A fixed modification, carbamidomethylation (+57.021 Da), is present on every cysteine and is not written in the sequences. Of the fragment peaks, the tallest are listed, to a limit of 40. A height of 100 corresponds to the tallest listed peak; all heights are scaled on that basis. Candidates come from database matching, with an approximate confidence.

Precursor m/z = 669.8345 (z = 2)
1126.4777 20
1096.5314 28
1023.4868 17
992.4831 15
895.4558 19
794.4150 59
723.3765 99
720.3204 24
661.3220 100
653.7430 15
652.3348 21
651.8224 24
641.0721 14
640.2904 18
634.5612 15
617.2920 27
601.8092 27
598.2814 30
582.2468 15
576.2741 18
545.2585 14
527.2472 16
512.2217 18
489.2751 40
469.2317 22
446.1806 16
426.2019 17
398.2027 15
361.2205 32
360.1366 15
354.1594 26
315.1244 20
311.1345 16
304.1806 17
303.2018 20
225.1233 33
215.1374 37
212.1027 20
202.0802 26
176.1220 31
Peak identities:
ion	m/z
y(3)	361.22
y(4)	489.28
y(5)	652.33
y(6)	723.38
y(7)	794.42
y(8)	895.46
y(10)	1096.53
b(5)	545.26
y(9)-NH3	992.48
b(2)-H2O	225.12
b(4)-H2O	426.20
b(5)-H2O	527.25
b(6)-H2O	598.28
a(2)	215.14
precursor-NH3^2	661.32
int(SN)	202.08
Sequence: ELSNTAAYQSVR - confident
Elemental formula: C56H91N17O21
Monoisotopic mass: 1337.6575 Da
Precursor error: -2.3 ppm
Explained intensity: 55%
Backbone bonds with an ion: 7 of 11
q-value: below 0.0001
Protein's organism: Homo sapiens
Observed mass: 1337.654 Da

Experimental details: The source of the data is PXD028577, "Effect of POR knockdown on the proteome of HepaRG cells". The sample was prepared from Homo sapiens. Conditions of this sample: strain: HepaRG; material: differentiated HepaRG cells. Proteolysis was carried out with trypsin. Instrument = 6550 iFunnel Q-TOF LC/MS.